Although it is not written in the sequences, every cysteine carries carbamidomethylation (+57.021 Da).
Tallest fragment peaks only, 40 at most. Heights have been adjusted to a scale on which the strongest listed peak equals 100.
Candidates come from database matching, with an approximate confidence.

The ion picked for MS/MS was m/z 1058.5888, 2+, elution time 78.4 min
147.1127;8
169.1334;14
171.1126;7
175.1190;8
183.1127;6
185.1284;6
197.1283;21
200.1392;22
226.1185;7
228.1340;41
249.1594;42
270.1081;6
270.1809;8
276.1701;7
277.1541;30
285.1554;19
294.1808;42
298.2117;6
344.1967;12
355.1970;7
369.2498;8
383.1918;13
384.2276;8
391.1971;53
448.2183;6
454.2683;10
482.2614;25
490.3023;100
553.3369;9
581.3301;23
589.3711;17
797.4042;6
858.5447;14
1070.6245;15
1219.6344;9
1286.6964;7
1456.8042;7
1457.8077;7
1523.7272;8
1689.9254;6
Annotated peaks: y1 +K = 147.11, y2 +F = 294.18, y4 +PV = 490.30, y5 +V = 589.37, y8 +GLV = 858.54, y10 +PN(deam) = 1070.62, y12 +DT = 1286.70, y14 +AV = 1456.80, b2 +YI = 277.15, b3 +N = 391.20, y2-H2O = 276.17, a2 = 249.16, int VP-CO = 169.13, int IG = 171.11, int VP = 197.13, int IN-CO = 200.14, int IN = 228.13, int PN(deam)G = 270.11, int IGV = 270.18, int NIG = 285.16, int PVF = 344.20, int GLVV = 369.25, int PN(deam)GL = 383.19, int PN(deam)GLV = 482.26, int PN(deam)GLVV = 581.33, y14 13C = 1457.81
Top hit: YINIGVAVDTPN(deam)GLVVPVFK (0.98)
Chemical formula: C100H158N22O28
Mass error: +0.7 ppm
Matched intensity: 85%
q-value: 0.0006
Protein: Dihydrolipoyllysine-residue acetyltransferase component of pyruvate dehydrogenase complex (aceF, P06959)
Neutral mass: 2115.163 Da
Order taken from the database: Y1-I2, I4-V6, A7-V8, D9-T10, P11-N12, G13-V15, P17-V18

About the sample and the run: Organism: Escherichia coli. Protease used: trypsin. The measurements used Q Exactive as the mass spectrometer and HCD for fragmentation.